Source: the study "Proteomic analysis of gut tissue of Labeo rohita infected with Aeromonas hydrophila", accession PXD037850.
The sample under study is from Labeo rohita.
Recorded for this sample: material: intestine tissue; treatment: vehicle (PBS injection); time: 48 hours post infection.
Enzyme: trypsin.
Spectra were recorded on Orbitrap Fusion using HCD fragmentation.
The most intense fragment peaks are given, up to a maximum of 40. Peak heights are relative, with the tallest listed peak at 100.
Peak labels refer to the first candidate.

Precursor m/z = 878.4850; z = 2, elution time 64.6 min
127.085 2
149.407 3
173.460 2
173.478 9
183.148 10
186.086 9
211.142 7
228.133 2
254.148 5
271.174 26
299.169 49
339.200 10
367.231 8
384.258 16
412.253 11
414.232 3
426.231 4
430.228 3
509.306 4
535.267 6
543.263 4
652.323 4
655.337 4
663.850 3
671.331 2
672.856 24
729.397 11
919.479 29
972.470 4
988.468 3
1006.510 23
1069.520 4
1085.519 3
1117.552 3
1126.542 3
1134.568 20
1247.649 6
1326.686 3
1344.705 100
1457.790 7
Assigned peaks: 1344.71 -> y13 | 299.17 -> b4 | 919.48 -> y9 | 271.17 -> a4 | 672.86 -> y13++ | 1006.51 -> y10 | 1134.57 -> y11 | 384.26 -> a5 | 729.40 -> y14++ | 412.25 -> b5 | 339.20 -> int(PIQ) | 183.15 -> int(LP-CO) | 186.09 -> b3 | 1457.79 -> y14 | 211.14 -> int(LP) | 1247.65 -> y12 | 426.23 -> int(PIQS) | 652.32 -> y6 | 509.31 -> b6 | 1326.69 -> y13-H2O | 663.85 -> y13-H2O++ | 1117.55 -> y11-NH3
Possible peptides:
1. GGAILPIQSPAVTTTSSR 90%
Chemical formula: C75H130N22O26; Theoretical neutral mass: 1754.9527 Da; Precursor mass error: +1.6 ppm; Explained intensity: 84%; Protein: alpha-glucosidase (ROHU_027176, A0A498MAV4); Organism: Labeo rohita; Measured neutral mass: 1754.955 Da